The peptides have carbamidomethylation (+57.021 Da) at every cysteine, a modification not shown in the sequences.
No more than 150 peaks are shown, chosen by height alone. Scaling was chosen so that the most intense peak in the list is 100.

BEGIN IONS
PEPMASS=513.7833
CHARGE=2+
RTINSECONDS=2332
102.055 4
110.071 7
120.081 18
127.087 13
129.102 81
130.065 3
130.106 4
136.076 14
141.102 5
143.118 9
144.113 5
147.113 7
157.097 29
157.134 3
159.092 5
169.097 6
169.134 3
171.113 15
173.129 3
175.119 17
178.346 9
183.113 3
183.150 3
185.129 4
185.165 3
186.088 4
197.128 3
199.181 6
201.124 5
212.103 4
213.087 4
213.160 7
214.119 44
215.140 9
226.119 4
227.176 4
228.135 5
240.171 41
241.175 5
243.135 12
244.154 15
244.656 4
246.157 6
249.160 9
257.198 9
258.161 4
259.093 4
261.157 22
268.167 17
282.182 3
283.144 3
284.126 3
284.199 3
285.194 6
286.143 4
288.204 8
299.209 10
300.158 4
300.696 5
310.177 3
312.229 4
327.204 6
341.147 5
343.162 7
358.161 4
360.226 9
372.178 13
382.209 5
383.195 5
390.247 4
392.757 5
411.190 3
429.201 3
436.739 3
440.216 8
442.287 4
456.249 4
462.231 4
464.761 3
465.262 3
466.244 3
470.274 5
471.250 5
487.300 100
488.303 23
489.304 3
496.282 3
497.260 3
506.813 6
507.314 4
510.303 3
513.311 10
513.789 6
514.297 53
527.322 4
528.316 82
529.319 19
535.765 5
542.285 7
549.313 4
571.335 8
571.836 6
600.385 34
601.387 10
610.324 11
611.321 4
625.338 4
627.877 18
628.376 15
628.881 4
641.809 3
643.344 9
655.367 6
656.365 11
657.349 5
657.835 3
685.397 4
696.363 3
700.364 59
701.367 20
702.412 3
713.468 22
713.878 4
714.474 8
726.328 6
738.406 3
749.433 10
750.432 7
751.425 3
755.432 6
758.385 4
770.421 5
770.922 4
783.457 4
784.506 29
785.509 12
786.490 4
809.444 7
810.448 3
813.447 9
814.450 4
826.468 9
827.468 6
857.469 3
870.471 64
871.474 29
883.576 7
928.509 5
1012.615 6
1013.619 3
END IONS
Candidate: [Carbamyl]-IGLGDPAVNK (prob. 0.85)
Modified residues: carbamylation on the N-terminus
Elemental formula: C44H75N13O15
Theoretical neutral mass: 1025.5506 Da
Precursor mass error: +1.4 ppm
Intensity explained: 36%
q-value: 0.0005
Observed mass: 1025.552 Da
Fragment annotation: 528.316 y5; 129.102 a1; 870.471 y9; 700.364 y7; 214.119 b2; 157.097 b1; 871.474 y9 M+1; 261.157 y2; 701.367 y7 M+1; 529.319 y5 M+1; 268.167 PAV internal; 299.209 a3; 813.447 y8; 643.344 y6; 360.226 y3; 343.162 GLGD internal; 147.113 y1; 327.204 b3; 383.195 LGDP internal; 341.147 GDPA internal; 382.209 PAVN internal; 228.135 GLG internal; 286.143 LGD internal; 814.450 y8 M+1; 625.338 y6-H2O; 130.106 a1 M+1; 284.126 DPA internal

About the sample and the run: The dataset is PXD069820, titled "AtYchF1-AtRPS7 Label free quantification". The sample was prepared from Arabidopsis thaliana. Label-free proteomics of Arabidopsis seedlings overexpressing AtYchF1 or AtRPS7 in their respective knockdown mutant backgrounds. Lines expressing interaction-deficient mutant forms are included to assess the functional significance of the YchF1–RPS7 interaction, with Columbia wild type as a control. Sample conditions: material: whole seedlings; time: 11 days old. Proteins were digested with trypsin. Run on Orbitrap Fusion Lumos, fragmented with HCD.